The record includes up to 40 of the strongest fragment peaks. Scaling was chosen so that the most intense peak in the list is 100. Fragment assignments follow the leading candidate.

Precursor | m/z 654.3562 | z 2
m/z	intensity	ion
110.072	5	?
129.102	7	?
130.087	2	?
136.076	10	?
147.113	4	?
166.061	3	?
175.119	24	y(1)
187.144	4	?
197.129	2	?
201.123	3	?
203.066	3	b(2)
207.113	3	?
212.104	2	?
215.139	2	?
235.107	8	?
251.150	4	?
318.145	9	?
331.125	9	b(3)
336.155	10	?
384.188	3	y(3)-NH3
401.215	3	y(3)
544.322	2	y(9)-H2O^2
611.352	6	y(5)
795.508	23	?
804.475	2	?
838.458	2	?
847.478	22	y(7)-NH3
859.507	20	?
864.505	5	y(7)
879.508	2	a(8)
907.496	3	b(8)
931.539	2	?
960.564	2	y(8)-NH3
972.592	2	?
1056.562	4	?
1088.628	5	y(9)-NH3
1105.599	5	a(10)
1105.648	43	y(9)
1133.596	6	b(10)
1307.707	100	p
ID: SDQLPRPLPER - 0.99
Calculated mass: 1306.6993 Da; Precursor mass error: -1.1 ppm; Matched intensity: 65%; Cleavages seen: 6 of 10; Protein's organism: Spodoptera frugiperda

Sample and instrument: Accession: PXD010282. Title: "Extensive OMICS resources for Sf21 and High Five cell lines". The study covers Spodoptera frugiperda and Trichoplusia ni. Sample conditions: strain: Sf21; material: cells; extract: tryptic peptides, high pH reversed-phase prefractionated; method: MaxQuant Andromeda peak list, HCD FTMS. Enzyme used for proteolysis: trypsin. The software merged each recognised isotope cluster into one peak at charge 1.